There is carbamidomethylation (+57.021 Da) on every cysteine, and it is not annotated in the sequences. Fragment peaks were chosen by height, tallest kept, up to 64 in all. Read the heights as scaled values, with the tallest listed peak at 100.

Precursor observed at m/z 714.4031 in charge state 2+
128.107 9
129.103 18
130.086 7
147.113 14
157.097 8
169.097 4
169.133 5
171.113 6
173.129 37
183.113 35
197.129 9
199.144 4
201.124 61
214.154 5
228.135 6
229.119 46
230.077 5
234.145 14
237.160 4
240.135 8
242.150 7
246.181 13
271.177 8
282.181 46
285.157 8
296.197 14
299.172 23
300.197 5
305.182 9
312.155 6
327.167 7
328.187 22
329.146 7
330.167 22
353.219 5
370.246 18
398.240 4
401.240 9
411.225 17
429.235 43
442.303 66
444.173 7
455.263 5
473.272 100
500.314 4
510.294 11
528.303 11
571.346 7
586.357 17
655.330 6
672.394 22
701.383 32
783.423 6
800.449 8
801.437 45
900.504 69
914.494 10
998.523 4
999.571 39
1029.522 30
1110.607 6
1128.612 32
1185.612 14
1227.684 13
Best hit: VTVEVVETEPVVK
Match confidence: confident, 99%
Other contenders: none
Theoretical neutral mass: 1426.7919 Da | Precursor mass error: -0.2 ppm | Explained intensity: 65% | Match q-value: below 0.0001 | From protein: Elongation factor P (efp, A1B2K8) | Position in protein: 149-161 | Stretches of unproven order: V1-T2, P10-V11
Peak labels: y1-H2O 129.10, y1-NH3 130.09, y1 147.11, int PV-CO 169.13, a2 173.13, b2-H2O 183.11, int PV 197.13, int VV 199.14, b2 201.12, int VE 229.12, y2 246.18, b3-H2O 282.18, int PVV 296.20, int TVE-H2O 312.16, y6-NH3²⁺ 328.19, int TVE 330.17, a4 401.24, b4-H2O 411.23, b4 429.24, y4 442.30, b5-H2O 510.29, b5 528.30, y5 571.35, y6 672.39, y7-H2O 783.42, y7 801.44, y8 900.50, y9 999.57, y10-H2O 1110.61, y10 1128.61, y11 1227.68
Probable co-eluting peptide: AGIGVDNVDIPAASK/2 at m/z 713.88, with y2 234.15, b3 242.15, b4 299.17, y3 305.18, b5 398.24, y5 473.27, y6 586.36, y7 701.38, y8 800.45, y9 914.49, y10 1029.52, y12 1185.61

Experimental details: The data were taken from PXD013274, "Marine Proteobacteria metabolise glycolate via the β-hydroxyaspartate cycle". The biological source of the sample is Paracoccus denitrificans PD1222. Recorded for this sample: strain: PD1222; material: cells; time: mid-exponential phase; extract: SDS lysate, tryptic peptides (SP3). The protease used was trypsin. Instrument: Q Exactive.